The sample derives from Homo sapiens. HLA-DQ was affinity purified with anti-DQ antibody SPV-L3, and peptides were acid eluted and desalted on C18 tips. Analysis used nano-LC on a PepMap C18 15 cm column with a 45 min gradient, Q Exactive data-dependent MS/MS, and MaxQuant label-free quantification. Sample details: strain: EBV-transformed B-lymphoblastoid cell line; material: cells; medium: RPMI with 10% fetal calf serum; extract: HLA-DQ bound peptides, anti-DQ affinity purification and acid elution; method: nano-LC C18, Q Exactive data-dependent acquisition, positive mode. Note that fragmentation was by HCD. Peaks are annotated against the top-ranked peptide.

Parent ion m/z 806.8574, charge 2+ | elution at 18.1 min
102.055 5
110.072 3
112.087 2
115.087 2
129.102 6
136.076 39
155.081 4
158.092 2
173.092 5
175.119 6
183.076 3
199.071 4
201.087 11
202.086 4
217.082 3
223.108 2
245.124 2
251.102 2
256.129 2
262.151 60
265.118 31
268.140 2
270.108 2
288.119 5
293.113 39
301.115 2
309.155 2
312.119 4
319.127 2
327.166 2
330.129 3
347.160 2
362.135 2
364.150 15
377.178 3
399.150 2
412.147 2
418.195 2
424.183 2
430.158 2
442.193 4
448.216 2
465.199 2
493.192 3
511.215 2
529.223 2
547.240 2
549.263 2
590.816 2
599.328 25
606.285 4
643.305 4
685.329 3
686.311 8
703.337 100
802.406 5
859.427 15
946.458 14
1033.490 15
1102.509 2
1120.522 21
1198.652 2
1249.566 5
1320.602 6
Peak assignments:
m/z 175.12: y1 +R
m/z 262.15: y2 +S
m/z 377.18: y3 +D
m/z 448.22: y4 +A
m/z 549.26: y5 +T
m/z 606.29: y6 +G
m/z 703.34: y7 +P
m/z 802.41: y8 +V
m/z 859.43: y9 +G
m/z 946.46: y10 +S
m/z 1033.49: y11 +S
m/z 1120.52: y12 +S
m/z 1249.57: y13 +E
m/z 1320.60: y14 +A
m/z 293.11: b2 +YE
m/z 364.15: b3 +A
m/z 493.19: b4 +E
m/z 158.09: y1-NH3
m/z 245.12: y2-NH3
m/z 685.33: y7-H2O
m/z 686.31: y7-NH3
m/z 1102.51: y12-H2O
m/z 265.12: a2
m/z 465.20: a4
m/z 155.08: internal PG
m/z 173.09: internal TA
m/z 183.08: internal EA-H2O
m/z 199.07: internal ES-H2O
m/z 201.09: internal EA
m/z 217.08: internal ES
m/z 256.13: internal PGT
m/z 270.11: internal AES-H2O
m/z 288.12: internal AES
m/z 312.12: internal EAE-H2O
m/z 319.13: internal SSSG
m/z 327.17: internal PGTA
m/z 330.13: internal EAE
m/z 442.19: internal PGTAD
m/z 529.22: internal PGTADS
m/z 102.06: imm(E)
m/z 112.09: imm(R-NH3)
m/z 136.08: imm(Y)
Sequences that fit:
1) YEAESSSGVPGTADSR: 0.99
Modified residues: none
Formula: C65H101N19O29
Precursor mass error: -0.6 ppm
Intensity explained: 86%
From protein: Apolipoprotein B-100 (APOB, P04114)
Residues: 56-71
Organism: Homo sapiens
Measured neutral mass: 1611.700 Da
Order taken from the database: Y1-E2